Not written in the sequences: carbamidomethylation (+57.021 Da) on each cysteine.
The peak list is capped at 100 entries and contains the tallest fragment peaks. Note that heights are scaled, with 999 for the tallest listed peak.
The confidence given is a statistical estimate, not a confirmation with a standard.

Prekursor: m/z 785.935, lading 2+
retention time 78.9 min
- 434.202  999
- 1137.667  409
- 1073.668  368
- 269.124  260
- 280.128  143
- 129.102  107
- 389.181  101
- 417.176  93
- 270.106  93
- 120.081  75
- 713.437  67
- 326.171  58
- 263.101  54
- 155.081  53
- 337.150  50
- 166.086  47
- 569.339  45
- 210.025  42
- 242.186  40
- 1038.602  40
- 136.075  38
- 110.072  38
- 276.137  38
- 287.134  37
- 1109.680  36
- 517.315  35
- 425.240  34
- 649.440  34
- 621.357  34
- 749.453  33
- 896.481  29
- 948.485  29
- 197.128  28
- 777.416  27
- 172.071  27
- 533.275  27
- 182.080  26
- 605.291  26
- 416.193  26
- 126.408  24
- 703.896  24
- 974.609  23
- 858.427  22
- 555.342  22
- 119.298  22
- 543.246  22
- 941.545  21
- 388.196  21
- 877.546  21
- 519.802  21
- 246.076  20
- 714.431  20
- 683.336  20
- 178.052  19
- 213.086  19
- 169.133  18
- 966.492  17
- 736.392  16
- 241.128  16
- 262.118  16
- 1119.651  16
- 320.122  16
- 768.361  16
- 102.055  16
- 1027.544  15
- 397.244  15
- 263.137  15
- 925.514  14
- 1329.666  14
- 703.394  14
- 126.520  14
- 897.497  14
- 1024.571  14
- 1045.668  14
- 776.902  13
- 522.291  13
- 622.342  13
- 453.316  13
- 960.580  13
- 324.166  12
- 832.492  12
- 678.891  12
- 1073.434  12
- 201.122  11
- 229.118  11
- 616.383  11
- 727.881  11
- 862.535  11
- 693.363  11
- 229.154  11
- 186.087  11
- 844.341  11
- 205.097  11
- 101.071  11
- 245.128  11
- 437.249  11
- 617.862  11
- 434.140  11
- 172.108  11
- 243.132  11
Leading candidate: IKM[Oxidation]KPVPDLVPGNF
Confidence: very strong
Close rivals: n/a
Modifications: oxidation on M3
Calculated monoisotopic mass: 1569.8589 Da
Matched intensity: 72%
Backbone bonds with an ion: 9 of 13
Observed mass: 1569.855 Da
Peak labels:
| m/z | ion |
|---|---|
| 166.086 | y(1) |
| 280.128 | y(2) |
| 337.150 | y(3) |
| 434.202 | y(4) |
| 533.275 | y(5) |
| 858.427 | y(8) |
| 242.186 | b(2) |
| 517.315 | b(4) |
| 713.437 | b(6) |
| 925.514 | b(8) |
| 1038.602 | b(9) |
| 519.802 | b(9)^2 |
| 1137.667 | b(10) |
| 569.339 | b(10)^2 |
| 617.862 | b(11)^2 |
| 703.394 | b(13)^2 |
| 262.118 | y(2)-H2O |
| 263.101 | y(2)-NH3 |
| 320.122 | y(3)-NH3 |
| 416.193 | y(4)-H2O |
| 417.176 | y(4)-NH3 |
| 453.316 | b(4)-CH4SO |
| 649.440 | b(6)-CH4SO |
| 1073.668 | b(10)-CH4SO |
| 1119.651 | b(10)-H2O |
| 777.416 | precursor-NH3^2 |
| 155.081 | PG internal |
| 169.133 | PV-CO internal |
| 172.071 | GN internal |
| 197.128 | PV internal |
| 201.122 | DL-CO internal |
| 213.086 | PD internal |
| 229.118 | DL internal |
| 269.124 | PGN internal |
| 276.137 | KM[Oxidation] internal |
| 326.171 | PDL internal |
| 425.240 | VPDL internal |
| 522.291 | PVPDL internal |
| 621.357 | PVPDLV internal |
| 120.081 | Imm-F |
| 703.896 | b(13)^2 13C |

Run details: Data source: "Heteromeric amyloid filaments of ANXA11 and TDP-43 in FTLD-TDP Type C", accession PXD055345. The sample analysed here came from Homo sapiens. Digested with chymotrypsin. Note that the data were acquired on Q Exactive Plus with HCD fragmentation.